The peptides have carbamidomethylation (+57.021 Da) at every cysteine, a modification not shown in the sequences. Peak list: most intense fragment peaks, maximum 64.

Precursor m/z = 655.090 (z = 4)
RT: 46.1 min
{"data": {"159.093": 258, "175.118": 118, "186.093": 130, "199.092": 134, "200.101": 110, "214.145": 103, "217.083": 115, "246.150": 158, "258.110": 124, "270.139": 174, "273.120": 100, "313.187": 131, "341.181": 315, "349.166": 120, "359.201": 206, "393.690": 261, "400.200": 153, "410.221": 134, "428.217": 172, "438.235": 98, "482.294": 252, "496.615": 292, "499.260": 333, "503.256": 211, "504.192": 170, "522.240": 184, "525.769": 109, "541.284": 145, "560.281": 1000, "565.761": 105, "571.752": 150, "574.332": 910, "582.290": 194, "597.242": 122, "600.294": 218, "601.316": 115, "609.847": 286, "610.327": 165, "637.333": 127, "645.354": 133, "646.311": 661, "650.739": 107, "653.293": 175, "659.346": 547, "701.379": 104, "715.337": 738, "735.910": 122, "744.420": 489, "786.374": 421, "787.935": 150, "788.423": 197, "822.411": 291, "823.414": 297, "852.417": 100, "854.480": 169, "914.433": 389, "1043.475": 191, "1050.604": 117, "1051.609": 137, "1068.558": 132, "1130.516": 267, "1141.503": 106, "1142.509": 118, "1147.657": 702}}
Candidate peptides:
1. RGDAVTDAQESPTAAPPVSLLTQHR, probability 99%
Molecular formula: C110H181N35O39
Calculated mass: 2616.3256 Da
Share of listed intensity explained: 49%
Bond coverage: 12 of 24
Protein's organism: Toxoplasma gondii
Precursor neutral mass: 2616.331 Da
Order not shown by the fragments: R1-V5, T6-D7, P12-A14, P17-V18, S19-L21, T22-H24
Assignments: y10 2+ 574.332, b7 715.337, y10 1147.657, y14 2+ 744.420, b8 786.374, b9 914.433, b5 499.260, internal PTAA 341.181, y14 3+ 496.615, y11 2+ 609.847, b11 1130.516, b8 2+ 393.690, b10 1043.475, b10 2+ 522.240, y7 854.480, y15 2+ 787.935, y4 541.284, y9 13C 1051.609, internal QE 258.110, y14-NH3 2+ 735.910, b7-H2O 2+ 349.166, y1 175.118, y9 1050.604, internal TD 217.083, internal AQ 200.101, b11 2+ 565.761, internal PTAAP 438.235

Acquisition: The origin of the sample is Toxoplasma gondii ME49. Proximity-labelling proteomics in Toxoplasma gondii to map protein neighbourhoods of the inner conoid. CF5-TurboID samples were compared with cytosolic TurboID controls, and N- and C-terminal ICAT TurboID fusions were compared with matching controls, with two to three biological replicates each. Sample details: extract: streptavidin enrichment of biotinylated proteins, in-gel tryptic digest. Cleaved with trypsin.